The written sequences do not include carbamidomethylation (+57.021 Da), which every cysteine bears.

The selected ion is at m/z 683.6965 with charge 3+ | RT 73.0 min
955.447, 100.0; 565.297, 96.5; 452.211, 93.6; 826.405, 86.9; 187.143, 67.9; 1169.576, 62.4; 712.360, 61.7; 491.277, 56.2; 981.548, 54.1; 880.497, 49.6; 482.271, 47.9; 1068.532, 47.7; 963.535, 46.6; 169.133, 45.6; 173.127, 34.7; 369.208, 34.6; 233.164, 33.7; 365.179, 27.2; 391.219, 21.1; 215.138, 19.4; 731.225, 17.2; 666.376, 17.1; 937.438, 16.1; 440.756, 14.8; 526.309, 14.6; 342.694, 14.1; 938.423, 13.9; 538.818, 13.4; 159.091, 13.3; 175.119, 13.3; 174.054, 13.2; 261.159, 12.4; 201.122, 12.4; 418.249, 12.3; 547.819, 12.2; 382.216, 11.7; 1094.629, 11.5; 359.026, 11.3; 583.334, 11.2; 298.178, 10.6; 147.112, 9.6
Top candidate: KLFHGTPVTIENFLSW[+31.9898]K 0.90
Formula: C97H145N23O26; Theoretical neutral mass: 2048.0731 Da; Mass error: -2.7 ppm; Protein match: RWD domain-containing protein 1 (Rwdd1, Q9CQK7); Measured neutral mass: 2048.068 Da
Peaks accounted for:
| m/z | ion |
|---|---|
| 147.112 | y1 |
| 159.091 | imm W |
| 173.127 | int. VT-28 |
| 187.143 | int. TI-28 |
| 201.122 | int. VT |
| 215.138 | int. TI |
| 233.164 | int. LF-28 |
| 261.159 | int. LF |
| 342.694 | b6^2+ |
| 365.179 | y2 |
| 382.216 | b7-18^2+ |
| 391.219 | b7^2+ |
| 440.756 | b8^2+ |
| 452.211 | y3 |
| 482.271 | b9-18^2+ |
| 491.277 | b9^2+ |
| 526.309 | b4 |
| 538.818 | b10-18^2+ |
| 547.819 | b10^2+ |
| 565.297 | y4 |
| 583.334 | b5 |
| 666.376 | b6-18 |
| 712.360 | y5 |
| 826.405 | y6 |
| 880.497 | b8 |
| 937.438 | y7-18 |
| 938.423 | y7-17 |
| 955.447 | y7 |
| 963.535 | b9-18 |
| 981.548 | b9 |
| 1068.532 | y8 |
| 1094.629 | b10 |
| 1169.576 | y9 |

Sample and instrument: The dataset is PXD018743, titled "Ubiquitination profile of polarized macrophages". This one is from Mus musculus. Conditions of this sample: material: macrophages; treatment: interleukin-4; extract: K-ε-GG ubiquitin remnant peptide enrichment. Peptides were produced with trypsin as the protease. Fragment spectra were generated by HCD and measured on Q Exactive.